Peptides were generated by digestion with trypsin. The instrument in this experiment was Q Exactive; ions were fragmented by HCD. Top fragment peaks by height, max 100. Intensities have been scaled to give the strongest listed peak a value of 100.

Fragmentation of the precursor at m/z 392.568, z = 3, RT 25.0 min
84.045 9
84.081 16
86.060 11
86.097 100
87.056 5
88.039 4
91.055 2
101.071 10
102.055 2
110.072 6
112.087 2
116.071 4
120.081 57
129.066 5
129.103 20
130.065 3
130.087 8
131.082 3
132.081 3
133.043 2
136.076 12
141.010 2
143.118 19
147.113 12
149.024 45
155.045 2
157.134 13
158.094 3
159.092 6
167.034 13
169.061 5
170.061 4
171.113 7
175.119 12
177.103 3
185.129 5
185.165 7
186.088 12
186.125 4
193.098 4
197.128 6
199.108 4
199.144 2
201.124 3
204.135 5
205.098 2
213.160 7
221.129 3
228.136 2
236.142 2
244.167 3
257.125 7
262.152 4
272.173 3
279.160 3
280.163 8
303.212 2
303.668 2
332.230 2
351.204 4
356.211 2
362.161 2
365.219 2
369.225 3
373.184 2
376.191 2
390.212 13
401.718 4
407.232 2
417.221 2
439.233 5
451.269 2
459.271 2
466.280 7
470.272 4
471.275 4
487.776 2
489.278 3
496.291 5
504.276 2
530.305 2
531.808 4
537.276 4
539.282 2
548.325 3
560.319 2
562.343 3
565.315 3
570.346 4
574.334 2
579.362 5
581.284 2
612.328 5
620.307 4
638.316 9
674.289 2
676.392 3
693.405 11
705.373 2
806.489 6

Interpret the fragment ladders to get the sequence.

Precursor (3+) at m/z 392.568: neutral mass 1174.682 Da.

For the y series, read from the C-terminus and start from water plus a proton (19.018):
y1 147.113: +128.095 = K
y2 303.212: +156.099 = R
y3 466.280: +163.068 = Y
y4 579.362: +113.082 = L/I
y5 693.405: +114.043 = N
y6 806.489: +113.084 = L/I
The last y ion falls 369.20 short of MH+, which corresponds to residues not identified by this step

What the steps support is [369.20]LNLYRK; they leave the rest open. Leu and Ile weigh the same, so both are written L.

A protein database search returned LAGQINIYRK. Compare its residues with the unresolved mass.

LAGQ accounts for the 369.20 gap (calc. 369.201).
Total: 1174.682 Da calculated, 1174.682 Da from the precursor.

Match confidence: 0.99
Fragment ions: 86.097 immonium L/I, 129.103 y1-H2O, 84.081 immonium K-NH3, 157.134 a2, 147.113 y1, 136.076 immonium Y, 693.405 y5, 101.071 immonium Q, 84.045 immonium Q-NH3, 130.087 y1-NH3, 257.125 int(AGQ), 466.280 y3, 806.489 y6, 579.362 y4, 496.291 y8(2+), 185.129 b2, 87.056 immonium N, 531.808 y9(2+), 562.343 y4-NH3, 112.087 immonium R-NH3, 487.776 y8-NH3(2+), 303.212 y2, 459.271 y7-NH3(2+)